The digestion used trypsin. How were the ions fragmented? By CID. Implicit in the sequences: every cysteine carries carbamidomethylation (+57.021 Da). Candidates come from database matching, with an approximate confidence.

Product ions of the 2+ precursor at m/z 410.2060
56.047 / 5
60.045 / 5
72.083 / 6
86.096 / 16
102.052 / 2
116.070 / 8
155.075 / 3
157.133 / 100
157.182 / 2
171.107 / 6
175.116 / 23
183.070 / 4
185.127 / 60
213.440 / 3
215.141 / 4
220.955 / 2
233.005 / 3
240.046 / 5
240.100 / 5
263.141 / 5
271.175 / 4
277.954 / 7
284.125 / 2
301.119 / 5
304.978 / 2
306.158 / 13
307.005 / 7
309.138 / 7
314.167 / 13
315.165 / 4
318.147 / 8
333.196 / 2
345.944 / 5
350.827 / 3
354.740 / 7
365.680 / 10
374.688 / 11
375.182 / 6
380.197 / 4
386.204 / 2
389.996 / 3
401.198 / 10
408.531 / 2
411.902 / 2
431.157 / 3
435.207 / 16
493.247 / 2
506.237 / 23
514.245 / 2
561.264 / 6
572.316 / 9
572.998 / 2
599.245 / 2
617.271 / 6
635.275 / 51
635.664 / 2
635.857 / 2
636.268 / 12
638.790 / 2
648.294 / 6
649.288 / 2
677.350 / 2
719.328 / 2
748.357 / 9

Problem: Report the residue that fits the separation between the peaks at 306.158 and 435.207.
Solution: The spacing comes out at 129.049. That corresponds to glutamate (E), residue mass 129.043.

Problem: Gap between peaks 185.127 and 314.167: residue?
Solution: A residue mass of 129.043, that of glutamate (E), matches the observed gap of 129.040.

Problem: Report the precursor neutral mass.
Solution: 818.397 Da; that is (m/z − 1.00728) times 2.

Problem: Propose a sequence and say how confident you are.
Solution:
- ALEAEMR (prob. 99%)

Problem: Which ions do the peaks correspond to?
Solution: [(175.116, "y(1)"), (306.158, "y(2)"), (435.207, "y(3)"), (506.237, "y(4)"), (635.275, "y(5)"), (318.147, "y(5) 2+"), (748.357, "y(6)"), (374.688, "y(6) 2+"), (185.127, "b(2)"), (314.167, "b(3)"), (514.245, "b(5)"), (617.271, "y(5)-H2O"), (309.138, "y(5)-H2O 2+"), (365.680, "y(6)-H2O 2+"), (157.133, "a(2)"), (401.198, "precursor-H2O 2+"), (86.096, "imm L/I")]

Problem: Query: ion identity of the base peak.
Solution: m/z 157.133 is due to a(2), that is, the first 2 residues (AL), charge 1+, minus CO.

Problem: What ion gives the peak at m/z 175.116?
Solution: m/z 175.116: y(1), the last residue (R), charge 1+.

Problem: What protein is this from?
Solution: Transporter (HFX_0172, I3R103), residues 2 to 8.

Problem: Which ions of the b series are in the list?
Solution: b2, b3 and b5.